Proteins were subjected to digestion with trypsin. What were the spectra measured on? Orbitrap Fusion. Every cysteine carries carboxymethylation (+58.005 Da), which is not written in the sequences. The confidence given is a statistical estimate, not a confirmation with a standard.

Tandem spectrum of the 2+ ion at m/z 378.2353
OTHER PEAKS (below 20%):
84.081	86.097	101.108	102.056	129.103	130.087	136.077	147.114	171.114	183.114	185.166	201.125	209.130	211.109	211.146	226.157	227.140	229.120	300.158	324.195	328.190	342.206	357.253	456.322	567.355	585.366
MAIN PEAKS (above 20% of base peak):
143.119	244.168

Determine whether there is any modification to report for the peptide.
Nope.

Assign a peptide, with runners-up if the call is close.
AVEVIPK
Match confidence: confident, 99%

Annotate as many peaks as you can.
m/z 147.11: y1
m/z 244.17: y2
m/z 357.25: y3
m/z 456.32: y4
m/z 585.37: y5
m/z 171.11: b2
m/z 300.16: b3
m/z 129.10: y1-H2O
m/z 130.09: y1-NH3
m/z 226.16: y2-H2O
m/z 227.14: y2-NH3
m/z 567.36: y5-H2O
m/z 143.12: a2
m/z 201.13: VE-CO internal
m/z 211.11: VE-H2O internal
m/z 211.15: IP internal
m/z 229.12: VE internal
m/z 324.20: EVI-H2O internal
m/z 328.19: VEV internal
m/z 342.21: EVI internal
m/z 84.08: immonium K-NH3
m/z 86.10: immonium L/I
m/z 101.11: immonium K
m/z 102.06: immonium E

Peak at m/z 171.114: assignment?
The peak at m/z 171.114 comes from b2, that is, the first 2 residues (AV), charge 1+.

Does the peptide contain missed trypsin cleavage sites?
No.

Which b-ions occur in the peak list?
b2 and b3.